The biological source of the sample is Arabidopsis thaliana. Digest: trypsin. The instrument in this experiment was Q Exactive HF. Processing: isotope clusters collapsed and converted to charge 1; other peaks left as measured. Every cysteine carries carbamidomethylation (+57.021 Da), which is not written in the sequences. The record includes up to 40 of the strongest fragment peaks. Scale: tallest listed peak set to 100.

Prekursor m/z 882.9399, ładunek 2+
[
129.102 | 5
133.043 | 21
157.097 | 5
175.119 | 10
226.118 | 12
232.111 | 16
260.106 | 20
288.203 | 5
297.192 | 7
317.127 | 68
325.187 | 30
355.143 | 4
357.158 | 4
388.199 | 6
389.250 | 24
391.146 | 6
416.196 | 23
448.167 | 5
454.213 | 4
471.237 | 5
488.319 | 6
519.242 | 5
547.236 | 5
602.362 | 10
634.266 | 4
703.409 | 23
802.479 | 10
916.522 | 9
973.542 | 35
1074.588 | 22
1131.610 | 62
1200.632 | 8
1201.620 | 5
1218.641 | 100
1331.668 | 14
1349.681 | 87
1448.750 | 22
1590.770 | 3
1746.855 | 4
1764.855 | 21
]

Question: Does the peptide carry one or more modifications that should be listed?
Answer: None.

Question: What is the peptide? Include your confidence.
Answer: GVCVMSGTGNVTNVTIR, 99%

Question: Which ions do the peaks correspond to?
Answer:
129.102 → a2
133.043 → Imm-C(cam)
157.097 → b2
175.119 → y1
232.111 → internal-VC-CO
260.106 → internal-VC
288.203 → y2
317.127 → b3
388.199 → a4
389.250 → y3
391.146 → internal-CVM
416.196 → b4
488.319 → y4
519.242 → a5
547.236 → b5
602.362 → y5
634.266 → b6
703.409 → y6
802.479 → y7
916.522 → y8
973.542 → y9
1074.588 → y10
1131.610 → y11
1200.632 → y12-H2O
1201.620 → y12-NH3
1218.641 → y12
1331.668 → y13-H2O
1349.681 → y13
1448.750 → y14
1590.770 → b16

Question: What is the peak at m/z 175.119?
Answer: m/z 175.119 is due to y1, that is, the last residue (R), charge 1+.

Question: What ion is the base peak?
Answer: The ion at m/z 1218.641 is y12, corresponding to the last 12 residues (SGTGNVTNVTIR), charge 1+.

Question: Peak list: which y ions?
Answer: y1, y2, y3, y4, y5, y6, y7, y8, y9, y10, y11, y12, y13 and y14.

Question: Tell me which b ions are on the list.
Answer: b2, b3, b4, b5, b6 and b16.